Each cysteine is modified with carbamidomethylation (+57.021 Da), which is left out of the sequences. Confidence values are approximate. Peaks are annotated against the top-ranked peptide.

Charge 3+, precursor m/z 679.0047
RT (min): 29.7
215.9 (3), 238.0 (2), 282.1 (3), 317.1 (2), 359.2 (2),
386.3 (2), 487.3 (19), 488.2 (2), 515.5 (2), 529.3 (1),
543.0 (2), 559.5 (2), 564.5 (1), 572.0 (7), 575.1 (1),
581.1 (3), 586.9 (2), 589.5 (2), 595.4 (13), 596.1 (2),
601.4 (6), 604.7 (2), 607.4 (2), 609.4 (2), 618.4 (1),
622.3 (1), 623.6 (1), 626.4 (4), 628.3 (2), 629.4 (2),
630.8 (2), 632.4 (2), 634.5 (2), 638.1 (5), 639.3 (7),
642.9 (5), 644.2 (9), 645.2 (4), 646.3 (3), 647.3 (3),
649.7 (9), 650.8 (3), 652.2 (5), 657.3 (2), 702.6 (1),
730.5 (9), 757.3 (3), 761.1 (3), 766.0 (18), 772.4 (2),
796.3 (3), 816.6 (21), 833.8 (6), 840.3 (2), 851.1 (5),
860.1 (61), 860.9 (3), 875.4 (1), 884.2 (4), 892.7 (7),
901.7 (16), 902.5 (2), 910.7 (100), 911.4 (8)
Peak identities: 487.3 -> y4 | 657.3 -> y6 +GI | 772.4 -> y7 +D | 515.5 -> y9++ +KE | 572.0 -> y10++ +L | 730.5 -> y13++ +DSD | 816.6 -> y15++ +TA | 860.1 -> y16++ +S | 910.7 -> y17++ +T | 644.2 -> y18-H2O+++ | 766.0 -> y14++ or b15-H2O++ | 901.7 -> y8 or y17-H2O++
Top hit: SQTSTADSDLKEDGIPSRK (confidence 99%)
Modifications: none
Molecular formula: C82H139N25O35
Theoretical neutral mass: 2033.9865 Da
Precursor mass error: +2.8 ppm
Explained intensity: 61%
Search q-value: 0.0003
Protein match: MAP/microtubule affinity-regulating kinase 3 (Mark3, Q03141)

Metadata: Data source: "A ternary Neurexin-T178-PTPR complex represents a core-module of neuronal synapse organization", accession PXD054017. The study covers Mus musculus and Rattus norvegicus. Sample conditions: material: brain membrane fraction; treatment: affinity purification with anti-CAC1E; method: Orbitrap Elite, CID top10. Peptides were generated by digestion with trypsin. Fragment ions were generated by CID. Fragment tolerance: 0.5 m/z.